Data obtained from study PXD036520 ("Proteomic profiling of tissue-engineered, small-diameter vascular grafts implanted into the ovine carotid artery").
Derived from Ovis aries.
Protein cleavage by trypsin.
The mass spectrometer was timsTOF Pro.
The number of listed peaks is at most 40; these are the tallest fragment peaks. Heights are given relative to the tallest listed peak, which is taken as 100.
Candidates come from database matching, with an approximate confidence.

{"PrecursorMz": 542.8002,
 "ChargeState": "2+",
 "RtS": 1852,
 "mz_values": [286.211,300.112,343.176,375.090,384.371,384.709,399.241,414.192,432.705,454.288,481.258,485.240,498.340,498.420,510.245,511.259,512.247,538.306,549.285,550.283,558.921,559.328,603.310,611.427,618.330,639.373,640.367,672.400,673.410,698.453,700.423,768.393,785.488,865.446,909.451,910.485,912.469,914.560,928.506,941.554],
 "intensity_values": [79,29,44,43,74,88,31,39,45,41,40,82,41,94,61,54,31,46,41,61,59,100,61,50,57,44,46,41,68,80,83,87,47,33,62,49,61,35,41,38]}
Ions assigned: 300.11 b2+ | 384.71 b6++ | 559.33 y5+ | 639.37 b5+ | 672.40 y6+ | 768.39 b6+ | 785.49 y7+ | 910.49 b8+
Likeliest peptide: C[+39.9949]RILLEAAR
Confidence: 0.75
Competing matches: something unlisted (0.25)